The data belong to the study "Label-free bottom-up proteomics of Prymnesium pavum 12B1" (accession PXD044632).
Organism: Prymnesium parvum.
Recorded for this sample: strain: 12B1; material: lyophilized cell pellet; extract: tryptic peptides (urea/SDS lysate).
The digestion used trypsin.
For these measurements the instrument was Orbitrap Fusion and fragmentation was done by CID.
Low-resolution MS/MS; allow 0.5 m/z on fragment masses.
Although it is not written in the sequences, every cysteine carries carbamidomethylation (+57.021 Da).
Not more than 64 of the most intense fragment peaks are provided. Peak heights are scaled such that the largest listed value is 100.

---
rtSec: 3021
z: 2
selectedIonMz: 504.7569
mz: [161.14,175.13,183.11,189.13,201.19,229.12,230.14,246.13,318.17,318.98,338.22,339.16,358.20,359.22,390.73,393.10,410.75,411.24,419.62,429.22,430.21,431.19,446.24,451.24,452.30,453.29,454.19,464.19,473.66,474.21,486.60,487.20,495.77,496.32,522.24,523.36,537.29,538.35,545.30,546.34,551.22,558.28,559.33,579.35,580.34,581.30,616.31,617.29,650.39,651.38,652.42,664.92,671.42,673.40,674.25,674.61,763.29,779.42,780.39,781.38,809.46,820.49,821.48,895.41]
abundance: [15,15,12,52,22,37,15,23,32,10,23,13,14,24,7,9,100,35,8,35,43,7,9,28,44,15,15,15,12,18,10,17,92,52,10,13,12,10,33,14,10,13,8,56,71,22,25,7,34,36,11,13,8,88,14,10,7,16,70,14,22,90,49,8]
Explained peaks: 161.14 is a2; 175.13 is y1; 189.13 is b2; 246.13 is y2; 318.17 is b3-H2O; 359.22 is y3; 393.10 is b4; 410.75 is y8++; 430.21 is y4; 431.19 is y4 13C; 446.24 is b5-H2O; 464.19 is b5; 495.77 is precursor-H2O++; 545.30 is y5; 546.34 is y5 13C; 551.22 is a6; 579.35 is b6; 616.31 is y6; 617.29 is y6 13C; 650.39 is b7; 673.40 is y7; 674.25 is y7 13C; 763.29 is b8; 820.49 is y8; 821.48 is y8 13C
Proposed peptide: TSFGADAIAR, 99%
Modified residues: none; Theoretical neutral mass: 1007.5036 Da; Bond coverage: 8 of 9; Protein match: Aminotransferase class I/classII large domain-containing protein (AB1Y20_011913, A0AB34IPU6); Position in protein: 98-107; Measured neutral mass: 1007.499 Da